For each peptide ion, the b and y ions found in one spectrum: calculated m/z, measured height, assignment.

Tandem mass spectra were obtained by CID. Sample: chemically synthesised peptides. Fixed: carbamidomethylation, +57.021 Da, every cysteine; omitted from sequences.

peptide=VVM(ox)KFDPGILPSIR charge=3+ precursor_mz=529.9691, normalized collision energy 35
199.144 3 b2
236.648 11 y4++
293.190 14 y5++
346.180 1 b3
368.689 2 b6++
375.235 5 y3
426.769 12 y8++
445.726 4 b8++
472.288 100 y4
474.274 2 b4
502.268 57 b9++
558.810 84 b10++
585.372 24 y5
607.336 1 b11++
621.343 2 b5
695.382 16 y12++
698.456 2 y6
736.370 7 b6
744.916 2 y13++
755.477 1 y7
852.530 1 y8
890.444 6 b8
1003.528 21 b9
1116.612 4 b10

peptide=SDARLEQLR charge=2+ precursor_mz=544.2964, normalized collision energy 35
416.262 2 y3
443.267 100 y7++
658.388 3 y5
672.331 2 b6
913.474 2 b8

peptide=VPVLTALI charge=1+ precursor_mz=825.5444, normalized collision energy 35
296.197 2 b3
409.281 7 b4
510.329 8 b5
530.355 7 y5
581.366 58 b6
694.450 100 b7
726.476 2 y7

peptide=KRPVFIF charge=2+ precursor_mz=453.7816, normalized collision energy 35
166.086 21 y1
279.170 12 y2
285.203 9 b2
314.700 4 b5++
371.242 100 b6++
426.239 3 y3
481.325 12 b4
622.360 8 y5
628.393 25 b5
741.477 40 b6
778.461 2 y6

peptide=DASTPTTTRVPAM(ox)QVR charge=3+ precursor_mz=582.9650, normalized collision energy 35
187.071 3 b2
274.187 2 y2
359.189 2 y6++
375.151 6 b4
486.774 2 y8++
515.762 5 b10++
537.298 2 y9++
564.288 2 b11++
573.251 3 b6
638.346 2 y11++
686.872 100 y12++
717.371 5 y6
737.354 14 b14++
780.912 18 y14++

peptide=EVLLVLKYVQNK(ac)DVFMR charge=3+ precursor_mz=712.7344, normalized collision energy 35
227.118 1 y3++
229.118 2 b2
306.159 7 y2
342.202 4 b3
398.271 3 b7++
419.218 2 y6++
453.228 21 y3
455.286 10 b4
476.239 7 y7++
479.802 2 b8++
529.336 2 b9++
540.269 19 y8++
552.296 8 y4
554.355 10 b5
589.803 11 y9++
593.366 7 b10++
650.387 6 b11++
667.439 35 b6
671.335 9 y10++
735.440 32 b12++
791.924 100 y12++
792.953 15 b13++
795.534 7 b7
837.429 6 y6
841.458 61 y13++
842.488 16 b14++
898.000 45 y14++
916.022 16 b15++
951.472 34 y7
954.542 37 y15++
958.597 6 b8
981.542 11 b16++
1057.666 5 b9
1079.530 3 y8
1185.724 5 b10

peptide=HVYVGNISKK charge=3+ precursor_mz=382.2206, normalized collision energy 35
147.113 12 y1
200.603 5 b3++
237.135 23 b2
238.166 14 y4++
250.137 7 b4++
275.208 5 y2
278.648 11 b5++
295.187 21 y5++
323.698 18 y6++
335.669 5 b6++
362.240 100 y3
373.232 16 y7++
392.211 2 b7++
400.198 53 b3
435.727 4 b8++
454.764 42 y8++
475.324 35 y4
499.266 68 b4
499.775 18 b9++
504.298 19 y9++
556.288 35 b5
589.367 16 y5
646.388 14 y6
670.331 51 b6
745.457 4 y7
783.415 2 b7
870.447 2 b8

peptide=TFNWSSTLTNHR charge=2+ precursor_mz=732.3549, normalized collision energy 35
249.123 8 b2
312.178 9 y2
363.166 11 b3
426.221 16 y3
458.236 4 y8++
527.268 38 y4
549.246 11 b4
551.275 14 y9++
608.297 87 y10++
636.278 9 b5
640.353 22 y5
645.299 9 b11++
681.831 16 y11++
723.310 71 b6
741.400 23 y6
824.357 4 b7
828.432 53 y7
915.464 100 y8
937.441 4 b8
1038.489 3 b9
1101.544 32 y9
1215.587 17 y10
1289.591 7 b11

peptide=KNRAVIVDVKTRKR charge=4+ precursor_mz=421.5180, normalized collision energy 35
175.119 10 y1
263.180 6 y6+++
280.685 3 y4++
285.180 3 b5++
301.523 1 y7+++
303.214 1 y2
334.545 10 y8+++
341.722 4 b6++
344.732 4 y5++
372.240 9 y9+++
375.236 2 b10+++
391.256 4 b7++
394.267 89 y6++
399.246 3 b3
405.263 1 y10+++
408.919 5 b11+++
448.769 30 b8++
451.780 40 y7++
480.976 5 y12+++
498.303 17 b9++
501.314 47 y8++
503.651 24 b13+++
518.990 100 y13+++
557.856 23 y9++
560.363 4 y4
562.351 1 b10++
569.352 2 b5
607.391 4 y10++
642.909 1 y11++
690.925 3 b12++

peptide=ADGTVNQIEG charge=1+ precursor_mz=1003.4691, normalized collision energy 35
444.209 2 b5
446.225 3 y4
558.252 6 b6
560.267 22 y5
659.336 4 y6
686.310 28 b7
760.384 2 y7
799.394 100 b8
817.405 11 y8
928.437 94 b9
932.432 2 y9

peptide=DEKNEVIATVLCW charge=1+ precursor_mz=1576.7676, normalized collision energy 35
478.212 1 y3
577.280 2 y4
616.257 4 b5
678.328 2 y5
715.326 11 b6
749.365 3 y6
828.410 33 b7
862.449 7 y7
899.447 31 b8
961.518 2 y8
1000.495 21 b9
1090.560 2 y9
1099.563 64 b10
1212.647 48 b11
1332.698 12 y11
1372.678 100 b12
1461.741 44 y12

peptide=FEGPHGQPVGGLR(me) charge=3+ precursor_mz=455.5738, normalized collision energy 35
277.118 15 b2
306.695 28 y6++
334.140 1 b3
359.240 4 y3
377.169 8 b7++
399.235 1 y8++
416.262 67 y4
425.696 12 b8++
431.193 1 b4
467.764 6 y9++
475.230 33 b9++
503.741 3 b10++
515.330 4 y5
516.291 3 y10++
544.802 100 y11++
568.251 3 b5
588.793 1 b12++
609.323 12 y12++
612.383 11 y6
625.273 1 b6
753.331 16 b7